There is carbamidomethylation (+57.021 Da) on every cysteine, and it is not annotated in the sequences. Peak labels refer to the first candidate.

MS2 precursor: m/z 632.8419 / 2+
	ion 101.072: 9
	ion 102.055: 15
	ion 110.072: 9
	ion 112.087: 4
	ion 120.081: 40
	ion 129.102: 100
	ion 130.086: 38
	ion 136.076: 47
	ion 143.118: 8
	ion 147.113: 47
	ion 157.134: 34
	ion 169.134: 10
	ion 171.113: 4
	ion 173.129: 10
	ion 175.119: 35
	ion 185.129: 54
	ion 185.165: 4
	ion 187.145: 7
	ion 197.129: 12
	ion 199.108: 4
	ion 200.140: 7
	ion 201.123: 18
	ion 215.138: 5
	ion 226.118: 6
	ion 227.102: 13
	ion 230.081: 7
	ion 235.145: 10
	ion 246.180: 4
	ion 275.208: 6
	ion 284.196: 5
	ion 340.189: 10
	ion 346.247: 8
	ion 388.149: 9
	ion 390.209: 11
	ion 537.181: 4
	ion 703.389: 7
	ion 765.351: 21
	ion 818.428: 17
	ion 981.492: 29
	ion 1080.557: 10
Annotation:
immonium E	102.055
y1-H2O	129.102
y1-NH3	130.086
immonium Y	136.076
int. AV-CO	143.118
y1	147.113
a2	157.134
int. AV	171.113
b2	185.129
int. AK	200.140
y2	275.208
b3	284.196
y3	346.247
int. YDEE	537.181
y6	703.389
y7	818.428
y8	981.492
y9	1080.557
Likeliest peptide: LAVYDEEVAKK - secure, 99%
Monoisotopic mass: 1263.6711 Da
Precursor mass error: -1.4 ppm
Bond coverage: 7 of 10
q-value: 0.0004
Measured neutral mass: 1263.669 Da

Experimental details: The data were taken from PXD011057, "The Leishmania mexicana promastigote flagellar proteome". Biological source: Leishmania mexicana MHOM/GT/2001/U1103. Recorded for this sample: run type: fraction series; time: promastigote stage; material: deflagellated cell bodies; extract: detergent-soluble (1% octylglucoside supernatant); fraction: gel slice 3. Proteolytic enzyme: trypsin. Instrument for these spectra: Q Exactive.